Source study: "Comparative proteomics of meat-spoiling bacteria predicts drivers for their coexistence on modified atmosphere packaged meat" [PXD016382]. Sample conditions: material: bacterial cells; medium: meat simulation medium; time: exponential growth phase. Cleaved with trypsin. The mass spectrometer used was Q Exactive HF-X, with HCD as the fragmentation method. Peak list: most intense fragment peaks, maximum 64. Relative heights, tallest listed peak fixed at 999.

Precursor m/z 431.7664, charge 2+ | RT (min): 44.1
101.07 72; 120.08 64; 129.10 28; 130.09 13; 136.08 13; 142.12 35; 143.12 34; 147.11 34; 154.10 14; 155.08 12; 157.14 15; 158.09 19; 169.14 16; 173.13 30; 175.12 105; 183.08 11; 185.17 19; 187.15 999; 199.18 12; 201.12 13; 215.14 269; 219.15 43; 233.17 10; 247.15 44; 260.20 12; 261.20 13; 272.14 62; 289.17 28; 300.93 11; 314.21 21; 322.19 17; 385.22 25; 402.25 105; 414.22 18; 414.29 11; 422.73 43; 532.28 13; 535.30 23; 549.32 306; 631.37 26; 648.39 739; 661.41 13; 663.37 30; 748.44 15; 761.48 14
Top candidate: TIVFINR
Estimated confidence: 0.99
Mods: none
Formula: C40H67N11O10
Monoisotopic mass: 861.5072 Da
Mass error: +12.7 ppm
Matched intensity: 83%
Cleavages seen: 6 of 6
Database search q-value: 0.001
Fragment annotation: imm. F = 120.08, y1-NH3 = 158.09, y1 = 175.12, a2 = 187.15, b2 = 215.14, internal VF-CO = 219.15, internal VF = 247.15, y2-NH3 = 272.14, y2 = 289.17, b3 = 314.21, y3-NH3 = 385.22, y3 = 402.25, y4 = 549.32, y5-NH3 = 631.37, y5 = 648.39, y6 = 761.48